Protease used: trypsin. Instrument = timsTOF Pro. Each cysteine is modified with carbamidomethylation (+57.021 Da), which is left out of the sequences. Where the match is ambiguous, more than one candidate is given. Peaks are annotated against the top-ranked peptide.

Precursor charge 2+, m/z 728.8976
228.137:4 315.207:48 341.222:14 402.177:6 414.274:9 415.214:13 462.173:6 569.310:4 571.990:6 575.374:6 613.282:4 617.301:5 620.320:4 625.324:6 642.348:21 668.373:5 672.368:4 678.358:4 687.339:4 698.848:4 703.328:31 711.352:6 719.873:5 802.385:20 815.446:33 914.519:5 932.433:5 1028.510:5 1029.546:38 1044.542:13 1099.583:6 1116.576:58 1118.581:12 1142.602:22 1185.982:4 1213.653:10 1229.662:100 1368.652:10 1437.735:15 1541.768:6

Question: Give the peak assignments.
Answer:
y11+ 1229.662
y10+ 1116.576
y3+ 315.207
y9+ 1029.546
y7+ 815.446
b10+ 1142.602
b6+ 642.348
b7+ 802.385
b3+ 341.222
y4+ 414.274
b6-NH3+ 625.324
y8+ 914.519
b2+ 228.137

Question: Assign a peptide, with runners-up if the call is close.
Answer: {"NILSN[+0.9840]VCQLVPAK": "high, 99%"}

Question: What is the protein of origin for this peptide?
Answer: Proactivator polypeptide (AM587_10016984, A0A0W8C800), residues 562 to 574 (not unique: other genes encoding it, 5).

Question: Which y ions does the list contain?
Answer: y3, y4, y7, y8, y9, y10 and y11.

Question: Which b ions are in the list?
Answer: b2, b3, b6, b7 and b10.

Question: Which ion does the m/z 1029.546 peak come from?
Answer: Identity of m/z 1029.546: y9+ - the last 9 residues (NVCQLVPAK), charge 1+.